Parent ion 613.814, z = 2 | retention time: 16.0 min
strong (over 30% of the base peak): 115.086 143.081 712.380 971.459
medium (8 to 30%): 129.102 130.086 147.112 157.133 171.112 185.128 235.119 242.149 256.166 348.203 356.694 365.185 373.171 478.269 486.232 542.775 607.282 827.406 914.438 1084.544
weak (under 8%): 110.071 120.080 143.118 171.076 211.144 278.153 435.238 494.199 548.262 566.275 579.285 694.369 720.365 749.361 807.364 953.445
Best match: AALGSDPHISMK, probability 0.99
Modified residues: none | Elemental formula: C52H87N15O17S | Monoisotopic mass: 1225.6125 Da | Explained intensity: 90% | Bond coverage: 9 of 11 | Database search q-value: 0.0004 | Specificity: one end was not made by the enzyme
Fragment matches:
y6	712.380
y9	971.459
b2	143.081
a2	115.086
y3	365.185
int. PH	235.119
y1-18	129.102
int. AL-28	157.133
int. LG	171.112
y1	147.112
y10	1084.544
int. LGSD	373.171
int. ALG	242.149
y4	478.269
y9^2+	486.232
y8	914.438
y10^2+	542.775
y6^2+	356.694
y7	827.406
b3	256.166
int. PHI	348.203
int. AL	185.128
y1-17	130.086
y6-18	694.369
y9-18	953.445
y2	278.153
int. PHISM	566.275
int. PHIS	435.238
int. LG-28	143.118
imm H	110.071
b8	749.361

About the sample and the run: The peptides come from proteins digested with trypsin. Instrument: Orbitrap Exploris 480.